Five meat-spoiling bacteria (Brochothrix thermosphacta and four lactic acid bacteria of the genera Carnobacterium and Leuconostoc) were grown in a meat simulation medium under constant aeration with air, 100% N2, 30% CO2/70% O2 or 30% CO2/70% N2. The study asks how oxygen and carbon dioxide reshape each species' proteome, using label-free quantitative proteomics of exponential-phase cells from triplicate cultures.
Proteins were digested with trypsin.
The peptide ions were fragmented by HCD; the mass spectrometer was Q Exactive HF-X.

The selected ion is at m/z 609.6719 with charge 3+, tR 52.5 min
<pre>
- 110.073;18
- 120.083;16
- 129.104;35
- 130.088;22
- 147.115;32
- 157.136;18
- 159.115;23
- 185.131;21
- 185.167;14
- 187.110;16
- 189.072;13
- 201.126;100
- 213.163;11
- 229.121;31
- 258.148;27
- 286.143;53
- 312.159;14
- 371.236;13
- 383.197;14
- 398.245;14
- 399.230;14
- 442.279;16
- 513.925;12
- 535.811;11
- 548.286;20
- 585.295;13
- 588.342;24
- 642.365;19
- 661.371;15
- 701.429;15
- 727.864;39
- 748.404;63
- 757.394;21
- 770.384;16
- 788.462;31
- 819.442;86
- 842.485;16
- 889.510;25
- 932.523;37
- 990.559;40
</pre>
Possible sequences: {"DRVLASN(deam)FGAHAVDLLK": 0.90}
Mods: deamidation on N7; Molecular formula: C81H131N23O25; Monoisotopic mass: 1825.9686 Da; Matched intensity: 23%; Cleavages seen: 6 of 16; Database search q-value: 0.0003; Protein: ATP-dependent 6-phosphofructokinase (pfkA, A0AAW9JY02); Precursor neutral mass: 1825.994 Da; Residues whose order the peaks leave open: D1-S6, F8-A10, A12-D14
What each peak is:
727.864,b14^2+
129.104,y1-H2O
147.115,y1
130.088,y1-NH3
757.394,b7
642.365,b6
110.073,H immonium
120.083,F immonium
398.245,y7^2+
585.295,b11^2+
535.811,y10^2+